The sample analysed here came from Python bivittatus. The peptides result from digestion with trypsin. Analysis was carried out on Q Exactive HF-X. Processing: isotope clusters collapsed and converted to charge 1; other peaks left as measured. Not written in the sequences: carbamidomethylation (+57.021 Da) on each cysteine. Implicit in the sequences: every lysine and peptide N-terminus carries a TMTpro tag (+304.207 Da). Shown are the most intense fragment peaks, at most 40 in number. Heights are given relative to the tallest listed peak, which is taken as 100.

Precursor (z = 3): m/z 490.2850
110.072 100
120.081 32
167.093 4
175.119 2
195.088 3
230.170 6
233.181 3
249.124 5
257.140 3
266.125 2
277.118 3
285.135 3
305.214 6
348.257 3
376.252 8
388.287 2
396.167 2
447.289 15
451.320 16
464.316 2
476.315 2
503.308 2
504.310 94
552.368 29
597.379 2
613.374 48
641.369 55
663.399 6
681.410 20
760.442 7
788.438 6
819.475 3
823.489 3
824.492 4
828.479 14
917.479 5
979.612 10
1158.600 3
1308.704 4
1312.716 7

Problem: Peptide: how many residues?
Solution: 8 amino acid residues.

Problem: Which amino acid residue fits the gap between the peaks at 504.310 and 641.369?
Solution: A gap of 137.059 fits histidine (H), residue mass 137.059.

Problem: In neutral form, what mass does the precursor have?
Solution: 1467.833 Da. Working: subtract the proton mass 1.00728 from the m/z, then multiply by 3.

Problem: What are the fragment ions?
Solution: 110.07 is Imm-H, 120.08 is Imm-F, 167.09 is GH-CO internal, 195.09 is GH internal, 249.12 is FE-CO internal, 257.14 is HF-CO internal, 266.13 is AGH internal, 277.12 is FE internal, 285.14 is HF internal, 305.21 is intact tag, 348.26 is a1, 376.25 is b1, 447.29 is b2, 451.32 is y1, 476.32 is a3, 504.31 is b3, 552.37 is y2, 613.37 is a4, 641.37 is b4, 663.40 is y3-H2O, 681.41 is y3, 760.44 is a5, 788.44 is b5, 828.48 is y4, 917.48 is b6

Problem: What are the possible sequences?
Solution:
1. AAGHFETK (99%)

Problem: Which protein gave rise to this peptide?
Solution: Xin actin-binding repeat-containing protein 2 (XIRP2, A0A9F2R0K0), residues 1879 to 1886.